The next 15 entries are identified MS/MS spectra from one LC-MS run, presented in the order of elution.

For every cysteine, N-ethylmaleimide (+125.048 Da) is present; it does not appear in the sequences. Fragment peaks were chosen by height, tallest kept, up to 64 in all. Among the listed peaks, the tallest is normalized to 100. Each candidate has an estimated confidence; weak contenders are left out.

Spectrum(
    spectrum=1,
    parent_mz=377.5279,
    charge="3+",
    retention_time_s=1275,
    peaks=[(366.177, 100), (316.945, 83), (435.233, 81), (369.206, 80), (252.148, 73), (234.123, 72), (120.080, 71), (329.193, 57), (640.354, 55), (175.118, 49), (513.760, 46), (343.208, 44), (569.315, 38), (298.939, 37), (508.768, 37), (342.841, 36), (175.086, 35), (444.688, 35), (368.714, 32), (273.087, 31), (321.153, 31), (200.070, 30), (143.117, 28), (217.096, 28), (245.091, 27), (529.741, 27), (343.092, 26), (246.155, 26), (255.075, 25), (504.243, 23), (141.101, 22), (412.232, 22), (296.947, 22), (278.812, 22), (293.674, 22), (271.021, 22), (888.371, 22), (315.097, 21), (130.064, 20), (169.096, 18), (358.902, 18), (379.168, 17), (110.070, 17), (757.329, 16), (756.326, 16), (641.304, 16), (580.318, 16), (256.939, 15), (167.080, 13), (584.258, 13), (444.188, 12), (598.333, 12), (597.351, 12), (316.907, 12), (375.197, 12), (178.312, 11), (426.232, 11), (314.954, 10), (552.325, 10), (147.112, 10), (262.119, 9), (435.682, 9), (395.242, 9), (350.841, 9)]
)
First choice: NFDPASRPAR (confident)
Chemical formula: C48H75N17O15
Monoisotopic mass: 1129.5629 Da
Mass error: -0.9 ppm
Bonds covered: 8 of 9
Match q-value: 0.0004
Order not fixed by the main ion series: S6-R7
Explained peaks:
m/z 120.080: imm. F
m/z 175.118: y1
m/z 234.123: a2
m/z 245.091: b2-NH3
m/z 246.155: y2
m/z 252.148: y7+++
m/z 262.119: b2
m/z 293.674: y5++
m/z 329.193: y6++
m/z 343.208: y3
m/z 368.714: y7-H2O++
m/z 369.206: y7-NH3++
m/z 412.232: int PASR
m/z 426.232: y8-H2O++
m/z 435.233: y8++
m/z 508.768: y9++
m/z 569.315: y5-NH3
m/z 580.318: int PASRPA
m/z 640.354: y6-NH3

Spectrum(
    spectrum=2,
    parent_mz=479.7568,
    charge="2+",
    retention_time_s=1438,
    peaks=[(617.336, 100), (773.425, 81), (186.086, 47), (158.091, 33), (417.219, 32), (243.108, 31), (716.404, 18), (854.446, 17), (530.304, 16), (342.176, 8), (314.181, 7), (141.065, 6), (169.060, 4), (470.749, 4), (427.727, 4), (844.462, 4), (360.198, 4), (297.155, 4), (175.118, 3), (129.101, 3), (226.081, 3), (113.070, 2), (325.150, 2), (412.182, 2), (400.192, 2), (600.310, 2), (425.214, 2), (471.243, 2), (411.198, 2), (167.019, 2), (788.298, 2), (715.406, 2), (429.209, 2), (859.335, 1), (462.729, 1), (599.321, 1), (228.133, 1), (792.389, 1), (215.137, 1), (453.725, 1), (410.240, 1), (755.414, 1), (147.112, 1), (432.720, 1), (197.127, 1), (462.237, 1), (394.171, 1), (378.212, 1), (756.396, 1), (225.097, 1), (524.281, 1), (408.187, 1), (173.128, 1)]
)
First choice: NAGVSIGGQR (confident)
Chemical formula: C38H67N15O14
Monoisotopic mass: 957.4992 Da
Mass error: -0.2 ppm
Bonds covered: 8 of 9
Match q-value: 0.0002
Order not fixed by the main ion series: G8-Q9
Explained peaks:
m/z 158.091: a2
m/z 169.060: b2-NH3
m/z 175.118: y1
m/z 186.086: b2
m/z 225.097: b3-H2O
m/z 226.081: b3-NH3
m/z 228.133: int AGV
m/z 243.108: b3
m/z 314.181: a4
m/z 325.150: b4-NH3
m/z 342.176: b4
m/z 360.198: y3
m/z 378.212: y8-H2O++
m/z 400.192: y4-NH3
m/z 411.198: b5-H2O
m/z 412.182: b5-NH3
m/z 417.219: y4
m/z 429.209: b5
m/z 470.749: prec-H2O++
m/z 471.243: prec-NH3++
m/z 524.281: b6-H2O
m/z 530.304: y5
m/z 600.310: y6-NH3
m/z 617.336: y6
m/z 716.404: y7
m/z 755.414: y8-H2O
m/z 756.396: y8-NH3
m/z 773.425: y8
m/z 844.462: y9

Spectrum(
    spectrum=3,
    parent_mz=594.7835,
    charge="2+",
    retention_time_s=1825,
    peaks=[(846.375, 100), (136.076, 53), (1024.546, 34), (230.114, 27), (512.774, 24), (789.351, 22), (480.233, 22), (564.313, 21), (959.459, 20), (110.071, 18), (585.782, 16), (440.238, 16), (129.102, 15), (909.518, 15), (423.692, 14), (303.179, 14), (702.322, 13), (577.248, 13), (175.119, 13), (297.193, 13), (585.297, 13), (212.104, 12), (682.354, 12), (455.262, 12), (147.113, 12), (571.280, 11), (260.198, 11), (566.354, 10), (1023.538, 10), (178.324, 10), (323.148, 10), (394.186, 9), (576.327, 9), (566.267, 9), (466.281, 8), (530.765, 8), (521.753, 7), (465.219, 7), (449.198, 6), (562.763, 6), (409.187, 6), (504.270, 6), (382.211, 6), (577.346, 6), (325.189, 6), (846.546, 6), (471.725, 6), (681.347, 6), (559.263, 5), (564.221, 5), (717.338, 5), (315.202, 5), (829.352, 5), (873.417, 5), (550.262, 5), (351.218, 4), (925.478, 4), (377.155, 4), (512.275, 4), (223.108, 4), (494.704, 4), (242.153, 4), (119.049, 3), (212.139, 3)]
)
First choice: AGTLGSMMHQR (confident)
Chemical formula: C47H81N17O15S2
Monoisotopic mass: 1187.5539 Da
Mass error: -1.3 ppm
Bonds covered: 9 of 10
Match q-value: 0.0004
Order not fixed by the main ion series: G2-T3
Explained peaks:
m/z 110.071: imm. H
m/z 175.119: y1
m/z 212.104: b3-H2O
m/z 230.114: b3
m/z 303.179: y2
m/z 325.189: b4-H2O
m/z 382.211: b5-H2O
m/z 423.692: y7++
m/z 440.238: y3
m/z 471.725: y8-NH3++
m/z 480.233: y8++
m/z 521.753: y9-H2O++
m/z 550.262: y10-H2O++
m/z 559.263: y10++
m/z 571.280: y4
m/z 585.782: prec-H2O++
m/z 702.322: y5
m/z 789.351: y6
m/z 829.352: y7-NH3
m/z 846.375: y7
m/z 959.459: y8

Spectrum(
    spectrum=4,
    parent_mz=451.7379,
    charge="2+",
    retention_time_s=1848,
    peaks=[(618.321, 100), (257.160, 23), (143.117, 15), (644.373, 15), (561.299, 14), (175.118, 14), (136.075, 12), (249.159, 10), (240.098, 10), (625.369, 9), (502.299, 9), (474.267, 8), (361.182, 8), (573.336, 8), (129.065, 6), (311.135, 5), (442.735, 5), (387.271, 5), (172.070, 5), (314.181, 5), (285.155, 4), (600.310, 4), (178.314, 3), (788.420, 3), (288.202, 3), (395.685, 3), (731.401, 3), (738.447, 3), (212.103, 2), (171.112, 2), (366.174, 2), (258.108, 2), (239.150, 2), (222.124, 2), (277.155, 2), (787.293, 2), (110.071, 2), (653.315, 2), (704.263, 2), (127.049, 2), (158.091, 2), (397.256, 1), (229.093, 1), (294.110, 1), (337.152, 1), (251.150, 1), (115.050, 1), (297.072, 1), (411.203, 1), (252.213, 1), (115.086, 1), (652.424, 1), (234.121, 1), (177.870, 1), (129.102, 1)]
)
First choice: GGGIGSLGER (confident)
Chemical formula: C36H63N13O14
Monoisotopic mass: 901.4617 Da
Mass error: -0.5 ppm
Bonds covered: 7 of 9
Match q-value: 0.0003
Order not fixed by the main ion series: G8-E9
Explained peaks:
m/z 115.050: b2
m/z 143.117: int GI-CO
m/z 158.091: y1-NH3
m/z 171.112: int GI
m/z 172.070: b3
m/z 175.118: y1
m/z 257.160: a4
m/z 285.155: b4
m/z 361.182: y3
m/z 411.203: b6-H2O
m/z 442.735: prec-H2O++
m/z 474.267: y4
m/z 561.299: y5
m/z 600.310: y6-H2O
m/z 618.321: y6
m/z 731.401: y7
m/z 788.420: y8

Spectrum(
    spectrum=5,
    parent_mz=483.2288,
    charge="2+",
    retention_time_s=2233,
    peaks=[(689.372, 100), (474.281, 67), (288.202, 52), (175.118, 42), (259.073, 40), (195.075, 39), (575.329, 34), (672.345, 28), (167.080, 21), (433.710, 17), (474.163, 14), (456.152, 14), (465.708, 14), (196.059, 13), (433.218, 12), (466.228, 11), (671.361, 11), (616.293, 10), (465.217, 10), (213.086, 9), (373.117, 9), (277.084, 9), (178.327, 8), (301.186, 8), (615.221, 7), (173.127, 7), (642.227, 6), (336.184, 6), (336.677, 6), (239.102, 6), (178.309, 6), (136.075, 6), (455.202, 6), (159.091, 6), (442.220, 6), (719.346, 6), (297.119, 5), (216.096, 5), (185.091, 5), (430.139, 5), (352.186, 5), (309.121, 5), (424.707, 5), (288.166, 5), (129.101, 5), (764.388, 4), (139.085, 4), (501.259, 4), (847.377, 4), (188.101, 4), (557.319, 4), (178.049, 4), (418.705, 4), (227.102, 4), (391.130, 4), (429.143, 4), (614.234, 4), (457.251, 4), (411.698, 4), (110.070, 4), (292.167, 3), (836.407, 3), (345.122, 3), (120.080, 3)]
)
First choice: EM(ox)NTWLR (confident)
Chemical formula: C41H64N12O13S
Monoisotopic mass: 964.4437 Da
Mass error: -0.6 ppm
Bonds covered: 6 of 6
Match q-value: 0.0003
Order not fixed by the main ion series: none
Explained peaks:
m/z 159.091: imm. W
m/z 175.118: y1
m/z 188.101: int NT-CO
m/z 213.086: b2-CH4SO
m/z 216.096: int NT
m/z 259.073: b2-H2O
m/z 277.084: b2
m/z 288.166: y4++
m/z 288.202: y2
m/z 336.184: y5-H2O++
m/z 336.677: y5-NH3++
m/z 373.117: b3-H2O
m/z 391.130: b3
m/z 418.705: y6++
m/z 457.251: y3-NH3
m/z 474.163: b4-H2O
m/z 474.281: y3
m/z 557.319: y4-H2O
m/z 575.329: y4
m/z 671.361: y5-H2O
m/z 672.345: y5-NH3
m/z 689.372: y5
m/z 836.407: y6

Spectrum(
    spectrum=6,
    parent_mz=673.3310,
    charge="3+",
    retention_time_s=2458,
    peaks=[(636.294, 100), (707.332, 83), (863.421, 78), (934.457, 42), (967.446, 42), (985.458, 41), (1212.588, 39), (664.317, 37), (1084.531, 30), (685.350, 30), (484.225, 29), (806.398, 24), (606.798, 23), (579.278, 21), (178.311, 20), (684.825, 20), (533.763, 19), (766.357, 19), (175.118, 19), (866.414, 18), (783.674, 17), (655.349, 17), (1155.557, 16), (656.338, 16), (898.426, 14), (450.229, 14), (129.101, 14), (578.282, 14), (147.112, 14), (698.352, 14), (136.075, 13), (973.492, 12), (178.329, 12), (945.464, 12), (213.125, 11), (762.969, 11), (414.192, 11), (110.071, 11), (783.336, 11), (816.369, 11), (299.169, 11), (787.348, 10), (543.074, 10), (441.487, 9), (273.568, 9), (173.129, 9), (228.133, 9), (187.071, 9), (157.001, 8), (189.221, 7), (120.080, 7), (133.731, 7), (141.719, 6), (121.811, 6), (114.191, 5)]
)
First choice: SRPLEDEASVAGVAGESTSR (confident)
Chemical formula: C81H136N26O34
Monoisotopic mass: 2016.9712 Da
Mass error: -0.0 ppm
Bonds covered: 12 of 19
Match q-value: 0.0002
Order not fixed by the main ion series: S1-D6, S17-S19
Explained peaks:
m/z 175.118: y1
m/z 187.071: int GE
m/z 228.133: int VAG
m/z 299.169: int AGVA
m/z 414.192: b7++
m/z 450.229: y4
m/z 484.225: b9-H2O++
m/z 533.763: b10-H2O++
m/z 578.282: b11++
m/z 579.278: y5
m/z 606.798: b12++
m/z 636.294: y6
m/z 656.338: b13++
m/z 698.352: b6
m/z 707.332: y7
m/z 806.398: y8
m/z 863.421: y9
m/z 898.426: b8
m/z 934.457: y10
m/z 967.446: b9-H2O
m/z 985.458: b9
m/z 1084.531: b10
m/z 1155.557: b11
m/z 1212.588: b12

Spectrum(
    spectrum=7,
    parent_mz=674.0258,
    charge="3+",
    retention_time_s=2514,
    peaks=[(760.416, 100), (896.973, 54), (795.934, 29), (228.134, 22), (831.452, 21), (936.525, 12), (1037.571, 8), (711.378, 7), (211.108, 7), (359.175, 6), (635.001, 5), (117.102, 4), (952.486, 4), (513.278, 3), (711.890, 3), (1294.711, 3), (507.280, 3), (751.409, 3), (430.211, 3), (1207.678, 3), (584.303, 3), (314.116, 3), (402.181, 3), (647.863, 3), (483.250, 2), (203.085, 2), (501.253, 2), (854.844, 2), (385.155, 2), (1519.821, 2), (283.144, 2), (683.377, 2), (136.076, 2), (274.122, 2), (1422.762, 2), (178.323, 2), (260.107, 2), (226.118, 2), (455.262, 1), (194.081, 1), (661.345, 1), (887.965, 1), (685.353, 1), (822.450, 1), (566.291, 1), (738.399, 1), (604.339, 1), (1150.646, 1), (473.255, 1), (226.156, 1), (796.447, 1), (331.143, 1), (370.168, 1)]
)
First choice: VQMAAPGASGITPKPTPGPSR (confident)
Chemical formula: C87H146N26O27S
Monoisotopic mass: 2019.0571 Da
Mass error: -0.8 ppm
Bonds covered: 12 of 20
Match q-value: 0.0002
Order not fixed by the main ion series: V1-Q2, G10-I11, P13-K14, P15-T16, P17-R21
Explained peaks:
m/z 203.085: int MA
m/z 211.108: b2-NH3
m/z 226.118: int APG
m/z 226.156: int PK
m/z 228.134: b2
m/z 260.107: int QM
m/z 274.122: int MAA
m/z 331.143: int QMA
m/z 359.175: b3
m/z 402.181: int QMAA
m/z 430.211: b4
m/z 473.255: a5
m/z 501.253: b5
m/z 513.278: y5
m/z 604.339: y12++
m/z 647.863: y13++
m/z 683.377: y14++
m/z 711.378: y7
m/z 711.890: y15++
m/z 751.409: y16-H2O++
m/z 760.416: y16++
m/z 795.934: y17++
m/z 822.450: y8-NH3
m/z 887.965: y19-H2O++
m/z 896.973: y19++
m/z 936.525: y9
m/z 952.486: y20-NH3++
m/z 1037.571: y10
m/z 1207.678: y12
m/z 1294.711: y13
m/z 1422.762: y15
m/z 1519.821: y16

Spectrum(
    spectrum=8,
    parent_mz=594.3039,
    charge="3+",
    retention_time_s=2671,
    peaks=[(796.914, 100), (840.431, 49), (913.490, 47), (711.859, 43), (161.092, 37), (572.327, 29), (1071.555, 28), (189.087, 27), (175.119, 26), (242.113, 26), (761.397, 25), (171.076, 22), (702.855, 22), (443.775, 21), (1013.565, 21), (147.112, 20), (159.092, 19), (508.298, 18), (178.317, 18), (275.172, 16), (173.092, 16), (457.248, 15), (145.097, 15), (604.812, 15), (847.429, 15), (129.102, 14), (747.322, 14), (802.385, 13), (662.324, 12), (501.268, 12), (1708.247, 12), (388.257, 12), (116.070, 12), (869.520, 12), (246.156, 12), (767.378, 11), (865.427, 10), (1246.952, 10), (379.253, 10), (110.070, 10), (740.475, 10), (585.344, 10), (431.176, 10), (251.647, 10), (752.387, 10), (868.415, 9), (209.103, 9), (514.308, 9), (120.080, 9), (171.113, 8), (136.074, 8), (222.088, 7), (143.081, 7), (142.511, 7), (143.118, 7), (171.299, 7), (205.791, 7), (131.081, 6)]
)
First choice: TSAVVDHGTPNQWIGAK (confident)
Chemical formula: C78H121N23O25
Monoisotopic mass: 1779.8904 Da
Mass error: -0.3 ppm
Bonds covered: 12 of 16
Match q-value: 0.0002
Order not fixed by the main ion series: P10-W13, G15-A16
Explained peaks:
m/z 110.070: imm. H
m/z 129.102: y1-H2O
m/z 143.118: int AV-CO
m/z 147.112: y1
m/z 159.092: imm. W
m/z 161.092: a2
m/z 171.076: b2-H2O
m/z 171.113: int AV
m/z 189.087: b2
m/z 242.113: b3-H2O
m/z 275.172: y3
m/z 388.257: y4
m/z 457.248: y8++
m/z 604.812: y11++
m/z 662.324: y12++
m/z 702.855: y13-H2O++
m/z 711.859: y13++
m/z 752.387: y14-H2O++
m/z 761.397: y14++
m/z 767.378: b8
m/z 796.914: y15++
m/z 840.431: y16++
m/z 868.415: b9
m/z 913.490: y8
m/z 1071.555: y10

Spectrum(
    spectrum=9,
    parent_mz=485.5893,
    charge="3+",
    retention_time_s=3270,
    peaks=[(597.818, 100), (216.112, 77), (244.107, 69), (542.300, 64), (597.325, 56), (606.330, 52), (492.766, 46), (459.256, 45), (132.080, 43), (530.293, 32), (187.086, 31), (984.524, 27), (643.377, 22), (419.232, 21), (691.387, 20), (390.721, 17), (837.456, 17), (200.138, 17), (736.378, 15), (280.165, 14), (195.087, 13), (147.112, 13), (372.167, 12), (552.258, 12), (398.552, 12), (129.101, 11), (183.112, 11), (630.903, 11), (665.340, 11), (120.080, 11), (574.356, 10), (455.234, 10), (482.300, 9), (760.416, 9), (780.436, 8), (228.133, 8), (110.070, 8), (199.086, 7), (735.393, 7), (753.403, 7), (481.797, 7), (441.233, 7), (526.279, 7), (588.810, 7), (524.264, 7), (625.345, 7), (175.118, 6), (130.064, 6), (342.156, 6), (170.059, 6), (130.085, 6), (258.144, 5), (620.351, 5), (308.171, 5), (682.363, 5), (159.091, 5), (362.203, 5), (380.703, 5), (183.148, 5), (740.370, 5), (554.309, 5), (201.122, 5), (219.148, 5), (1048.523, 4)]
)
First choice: GWQVFGHIAPSQK (confident)
Chemical formula: C68H99N19O17
Monoisotopic mass: 1453.7466 Da
Mass error: -0.4 ppm
Bonds covered: 10 of 12
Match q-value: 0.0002
Order not fixed by the main ion series: G1-W2, S11-Q12
Explained peaks:
m/z 110.070: imm. H
m/z 120.080: imm. F
m/z 129.101: y1-H2O
m/z 130.085: y1-NH3
m/z 147.112: y1
m/z 159.091: imm. W
m/z 195.087: int GH
m/z 200.138: int QV-CO
m/z 216.112: a2
m/z 228.133: int QV
m/z 244.107: b2
m/z 258.144: y2-NH3
m/z 308.171: int GHI
m/z 342.156: int FGH
m/z 362.203: y3
m/z 372.167: b3
m/z 390.721: y7++
m/z 419.232: y8++
m/z 459.256: y4
m/z 492.766: y9++
m/z 530.293: y5
m/z 542.300: y10++
m/z 597.325: y11-H2O++
m/z 597.818: y11-NH3++
m/z 606.330: y11++
m/z 643.377: y6
m/z 780.436: y7
m/z 837.456: y8
m/z 984.524: y9

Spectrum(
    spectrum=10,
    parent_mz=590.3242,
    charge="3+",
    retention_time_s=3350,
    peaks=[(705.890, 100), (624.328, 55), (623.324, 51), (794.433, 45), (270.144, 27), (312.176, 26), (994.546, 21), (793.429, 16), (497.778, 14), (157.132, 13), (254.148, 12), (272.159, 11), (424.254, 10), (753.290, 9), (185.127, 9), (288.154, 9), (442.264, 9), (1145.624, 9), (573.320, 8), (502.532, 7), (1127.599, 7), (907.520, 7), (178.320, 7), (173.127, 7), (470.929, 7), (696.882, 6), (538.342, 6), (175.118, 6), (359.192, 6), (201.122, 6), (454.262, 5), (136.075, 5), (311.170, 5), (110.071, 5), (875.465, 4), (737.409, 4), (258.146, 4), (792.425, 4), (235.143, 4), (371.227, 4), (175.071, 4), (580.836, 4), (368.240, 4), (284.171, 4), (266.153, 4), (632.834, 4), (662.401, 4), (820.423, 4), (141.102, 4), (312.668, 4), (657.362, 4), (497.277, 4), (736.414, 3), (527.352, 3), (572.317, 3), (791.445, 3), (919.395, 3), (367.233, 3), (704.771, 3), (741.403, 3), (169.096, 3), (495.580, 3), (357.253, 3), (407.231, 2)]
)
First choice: SSLAPPAPGSLEAPPLHK (fairly confident)
Chemical formula: C80H129N21O24
Monoisotopic mass: 1767.9519 Da
Mass error: -0.7 ppm
Bonds covered: 8 of 17
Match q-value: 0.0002
Order not fixed by the main ion series: P6-A7, P8-L11, A13-L16, H17-K18
Explained peaks:
m/z 110.071: imm. H
m/z 175.071: b2
m/z 254.148: int SLA-H2O
m/z 258.146: int GSL
m/z 270.144: b3-H2O
m/z 272.159: int SLA
m/z 284.171: y2
m/z 288.154: b3
m/z 359.192: b4
m/z 573.320: y11++
m/z 624.328: b7
m/z 657.362: y13++
m/z 662.401: y6
m/z 696.882: y14-H2O++
m/z 705.890: y14++
m/z 741.403: y15++
m/z 791.445: y7
m/z 1127.599: y11-H2O
m/z 1145.624: y11

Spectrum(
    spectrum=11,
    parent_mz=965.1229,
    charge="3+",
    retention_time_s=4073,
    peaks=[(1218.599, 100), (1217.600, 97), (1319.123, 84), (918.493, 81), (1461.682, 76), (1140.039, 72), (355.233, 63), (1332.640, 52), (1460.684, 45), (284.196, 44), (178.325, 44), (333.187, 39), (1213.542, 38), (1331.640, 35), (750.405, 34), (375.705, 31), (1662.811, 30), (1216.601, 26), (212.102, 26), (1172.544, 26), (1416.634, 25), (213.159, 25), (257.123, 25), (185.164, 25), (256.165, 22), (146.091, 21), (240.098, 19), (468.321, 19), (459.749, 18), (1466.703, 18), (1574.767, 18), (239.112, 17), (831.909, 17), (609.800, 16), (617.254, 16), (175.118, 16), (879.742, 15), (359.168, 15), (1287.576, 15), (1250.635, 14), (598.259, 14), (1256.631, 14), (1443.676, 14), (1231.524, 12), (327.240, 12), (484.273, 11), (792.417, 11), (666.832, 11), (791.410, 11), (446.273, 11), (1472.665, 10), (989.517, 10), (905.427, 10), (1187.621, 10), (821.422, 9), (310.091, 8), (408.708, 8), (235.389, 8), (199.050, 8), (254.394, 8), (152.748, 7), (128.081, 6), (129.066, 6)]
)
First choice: QQPNFPDDAAFPVSESSSAPAPPHFPR (fairly confident)
Chemical formula: C130H185N35O41
Monoisotopic mass: 2892.3467 Da
Mass error: +0.1 ppm
Bonds covered: 9 of 26
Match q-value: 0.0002
Order not fixed by the main ion series: P3-F5, P6-F11, P12-V13, S14-E15, P20-A21, P22-P26
Explained peaks:
m/z 175.118: y1
m/z 239.112: b2-H2O
m/z 240.098: b2-NH3
m/z 257.123: b2
m/z 359.168: int PNF
m/z 375.705: y6++
m/z 459.749: y8++
m/z 598.259: b5-NH3
m/z 617.254: int PDDAAF
m/z 750.405: y6
m/z 831.909: y16++
m/z 879.742: y25+++
m/z 918.493: y8
m/z 989.517: y9
m/z 1140.039: y22++
m/z 1213.542: b11-H2O
m/z 1231.524: b11
m/z 1250.635: y12
m/z 1319.123: y25++
m/z 1466.703: y14
m/z 1662.811: y16

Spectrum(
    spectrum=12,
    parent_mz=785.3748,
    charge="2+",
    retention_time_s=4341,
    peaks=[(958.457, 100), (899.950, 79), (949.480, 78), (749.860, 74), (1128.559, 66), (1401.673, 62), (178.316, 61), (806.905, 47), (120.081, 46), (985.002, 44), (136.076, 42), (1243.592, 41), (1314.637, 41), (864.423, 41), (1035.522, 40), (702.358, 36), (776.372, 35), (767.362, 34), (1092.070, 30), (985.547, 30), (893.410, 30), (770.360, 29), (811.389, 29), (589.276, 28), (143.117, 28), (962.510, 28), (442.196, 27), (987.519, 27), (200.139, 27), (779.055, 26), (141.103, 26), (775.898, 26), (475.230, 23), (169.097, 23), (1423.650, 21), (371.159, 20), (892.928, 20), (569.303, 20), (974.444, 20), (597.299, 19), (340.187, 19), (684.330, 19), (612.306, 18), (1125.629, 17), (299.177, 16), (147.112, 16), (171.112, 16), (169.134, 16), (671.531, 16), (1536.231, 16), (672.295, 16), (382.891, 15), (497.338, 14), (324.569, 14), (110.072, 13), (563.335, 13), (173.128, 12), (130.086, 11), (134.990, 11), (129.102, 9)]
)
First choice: APSADGIFDVSSFEK (confident)
Chemical formula: C70H104N16O25
Monoisotopic mass: 1568.7359 Da
Mass error: -0.5 ppm
Bonds covered: 9 of 14
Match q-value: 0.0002
Species: Yarrowia lipolytica
Order not fixed by the main ion series: G6-I7, D9-V10, S11-E14
Explained peaks:
m/z 120.081: imm. F
m/z 129.102: y1-H2O
m/z 130.086: y1-NH3
m/z 141.103: a2
m/z 147.112: y1
m/z 169.097: b2
m/z 371.159: int PSAD
m/z 442.196: b5
m/z 597.299: y5
m/z 612.306: b7
m/z 749.860: y14++
m/z 776.372: prec-H2O++
m/z 811.389: y7
m/z 958.457: y8
m/z 1128.559: y10
m/z 1243.592: y11
m/z 1314.637: y12
m/z 1401.673: y13
m/z 1423.650: b14

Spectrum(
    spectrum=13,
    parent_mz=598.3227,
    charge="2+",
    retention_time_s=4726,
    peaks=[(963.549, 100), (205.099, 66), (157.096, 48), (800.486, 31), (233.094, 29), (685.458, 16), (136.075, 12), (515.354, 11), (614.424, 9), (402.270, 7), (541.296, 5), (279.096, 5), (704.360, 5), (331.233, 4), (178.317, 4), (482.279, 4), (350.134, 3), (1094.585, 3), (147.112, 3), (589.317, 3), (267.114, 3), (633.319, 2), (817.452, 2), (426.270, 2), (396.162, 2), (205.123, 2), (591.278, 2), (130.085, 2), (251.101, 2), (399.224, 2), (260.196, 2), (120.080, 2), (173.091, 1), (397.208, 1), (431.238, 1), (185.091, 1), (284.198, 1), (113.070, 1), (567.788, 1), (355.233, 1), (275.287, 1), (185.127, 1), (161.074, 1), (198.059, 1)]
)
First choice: TMYDAVLAAIK (confident)
Chemical formula: C54H90N12O16S
Monoisotopic mass: 1194.6318 Da
Mass error: -0.8 ppm
Bonds covered: 10 of 10
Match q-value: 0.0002
Order not fixed by the main ion series: none
Explained peaks:
m/z 130.085: y1-NH3
m/z 136.075: imm. Y
m/z 147.112: y1
m/z 185.127: int LA
m/z 205.099: a2
m/z 233.094: b2
m/z 251.101: int YD-CO
m/z 260.196: y2
m/z 279.096: int YD
m/z 284.198: int AVL
m/z 331.233: y3
m/z 350.134: int YDA
m/z 355.233: int AVLA
m/z 396.162: b3
m/z 399.224: int DAVL
m/z 402.270: y4
m/z 482.279: y9++
m/z 515.354: y5
m/z 589.317: prec-H2O++
m/z 614.424: y6
m/z 685.458: y7
m/z 800.486: y8
m/z 963.549: y9
m/z 1094.585: y10

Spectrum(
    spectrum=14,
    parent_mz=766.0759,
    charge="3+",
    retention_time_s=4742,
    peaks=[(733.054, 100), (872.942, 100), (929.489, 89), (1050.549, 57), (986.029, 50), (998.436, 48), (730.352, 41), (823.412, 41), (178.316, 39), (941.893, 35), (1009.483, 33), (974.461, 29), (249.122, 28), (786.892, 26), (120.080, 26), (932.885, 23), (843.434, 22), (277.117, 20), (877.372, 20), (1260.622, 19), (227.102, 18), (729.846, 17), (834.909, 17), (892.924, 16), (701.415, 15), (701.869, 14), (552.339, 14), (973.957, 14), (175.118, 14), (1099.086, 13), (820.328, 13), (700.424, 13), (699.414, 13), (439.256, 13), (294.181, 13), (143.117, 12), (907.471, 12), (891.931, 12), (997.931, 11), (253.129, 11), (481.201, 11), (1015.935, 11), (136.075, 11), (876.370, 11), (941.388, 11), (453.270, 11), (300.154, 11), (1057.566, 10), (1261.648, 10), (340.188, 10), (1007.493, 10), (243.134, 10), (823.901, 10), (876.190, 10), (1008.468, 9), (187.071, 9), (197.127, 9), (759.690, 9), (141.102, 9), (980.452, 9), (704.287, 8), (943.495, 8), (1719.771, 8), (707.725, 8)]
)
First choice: VPELLVDQAAATLASEEDIRR (fairly confident)
Chemical formula: C98H166N28O35
Monoisotopic mass: 2295.2070 Da
Mass error: -0.5 ppm
Bonds covered: 8 of 20
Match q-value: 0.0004
Order not fixed by the main ion series: D7-Q8, A9-R20
Explained peaks:
m/z 175.118: y1
m/z 197.127: b2
m/z 340.188: int PEL
m/z 439.256: b4
m/z 453.270: int PELL
m/z 552.339: b5
m/z 701.869: y13++
m/z 733.054: y20+++
m/z 823.412: y15++
m/z 872.942: y16++
m/z 929.489: y17++
m/z 986.029: y18++
m/z 1050.549: y19++
m/z 1099.086: y20++

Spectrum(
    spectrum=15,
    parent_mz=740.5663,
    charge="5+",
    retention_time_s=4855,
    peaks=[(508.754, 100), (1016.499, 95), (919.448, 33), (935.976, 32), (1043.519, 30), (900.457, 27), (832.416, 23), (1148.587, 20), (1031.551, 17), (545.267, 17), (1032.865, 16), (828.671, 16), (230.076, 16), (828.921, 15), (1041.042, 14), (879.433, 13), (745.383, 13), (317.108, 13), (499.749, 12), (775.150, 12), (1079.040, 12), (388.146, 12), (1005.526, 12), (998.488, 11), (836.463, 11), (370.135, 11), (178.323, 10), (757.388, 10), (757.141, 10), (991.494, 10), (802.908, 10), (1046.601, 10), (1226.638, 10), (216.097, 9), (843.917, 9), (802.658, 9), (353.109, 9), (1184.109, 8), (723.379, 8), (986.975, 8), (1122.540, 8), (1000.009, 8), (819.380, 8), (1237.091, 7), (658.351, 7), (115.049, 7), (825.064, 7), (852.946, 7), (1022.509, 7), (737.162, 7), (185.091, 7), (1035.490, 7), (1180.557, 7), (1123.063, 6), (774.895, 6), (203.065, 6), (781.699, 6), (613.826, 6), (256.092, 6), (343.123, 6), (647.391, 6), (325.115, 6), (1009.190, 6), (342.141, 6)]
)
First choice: GGDSASQAGGPSHADTLQPFLHLDLPLPSSSLSHSSK (fairly confident)
Chemical formula: C159H248N46O56
Monoisotopic mass: 3697.7972 Da
Mass error: -0.6 ppm
Bonds covered: 16 of 36
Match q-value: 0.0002
Order not fixed by the main ion series: S6-Q7, G9-Q18, P19-L21, H22-D24, P26-L27, S33-K37
Explained peaks:
m/z 115.049: b2
m/z 185.091: int PS
m/z 203.065: int DS
m/z 216.097: int SQ
m/z 230.076: b3
m/z 317.108: b4
m/z 370.135: b5-H2O
m/z 388.146: b5
m/z 499.749: y10-H2O++
m/z 508.754: y10++
m/z 545.267: y5
m/z 613.826: y12++
m/z 658.351: y6
m/z 723.379: int PFLHLD
m/z 737.162: prec-NH3^5
m/z 745.383: y7
m/z 825.064: b25+++
m/z 832.416: y8
m/z 852.946: y16++
m/z 919.448: y9
m/z 998.488: y10-H2O
m/z 1009.190: y29+++
m/z 1016.499: y10
m/z 1031.551: y19++
m/z 1032.865: y30+++
m/z 1180.557: b24++
m/z 1226.638: y12
m/z 1237.091: b25++

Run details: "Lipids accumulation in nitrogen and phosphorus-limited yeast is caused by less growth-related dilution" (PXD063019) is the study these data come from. Species listed for the study: Yarrowia lipolytica and Rhodotorula toruloides. Enzyme used for proteolysis: trypsin. Peptides were fragmented with HCD.